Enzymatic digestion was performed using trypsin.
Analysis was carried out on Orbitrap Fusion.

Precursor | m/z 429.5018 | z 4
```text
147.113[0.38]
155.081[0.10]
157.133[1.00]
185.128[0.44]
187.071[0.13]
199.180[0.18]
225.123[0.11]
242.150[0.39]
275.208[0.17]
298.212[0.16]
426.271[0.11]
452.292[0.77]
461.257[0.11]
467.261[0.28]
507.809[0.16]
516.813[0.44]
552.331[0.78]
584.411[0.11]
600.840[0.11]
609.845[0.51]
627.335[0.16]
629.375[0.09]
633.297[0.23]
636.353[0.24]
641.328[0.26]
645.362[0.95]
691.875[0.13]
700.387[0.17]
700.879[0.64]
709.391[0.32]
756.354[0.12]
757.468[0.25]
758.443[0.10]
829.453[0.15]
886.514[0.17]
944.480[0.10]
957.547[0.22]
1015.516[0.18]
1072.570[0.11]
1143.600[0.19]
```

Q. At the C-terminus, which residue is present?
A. Lysine, written K.

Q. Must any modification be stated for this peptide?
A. The answer is no.

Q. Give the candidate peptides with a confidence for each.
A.
1) ALLQADAEYRPVLKK (0.99)

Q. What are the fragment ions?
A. y1 = 147.113; y2 = 275.208; y5 = 584.411; y7++ = 452.292; y8++ = 516.813; y9++ = 552.331; y10++ = 609.845; y11++ = 645.362; y12++ = 709.391; b2 = 185.128; b3 = 298.212; b4 = 426.271; y8-H2O++ = 507.809; y10-H2O++ = 600.840; y11-H2O++ = 636.353; y12-H2O++ = 700.387; y12-NH3++ = 700.879; a2 = 157.133; internal AD = 187.071; internal LQ = 242.150

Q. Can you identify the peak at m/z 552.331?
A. The peak at m/z 552.331 is the ion y9++, which here means the last 9 residues (AEYRPVLKK), charge 2+.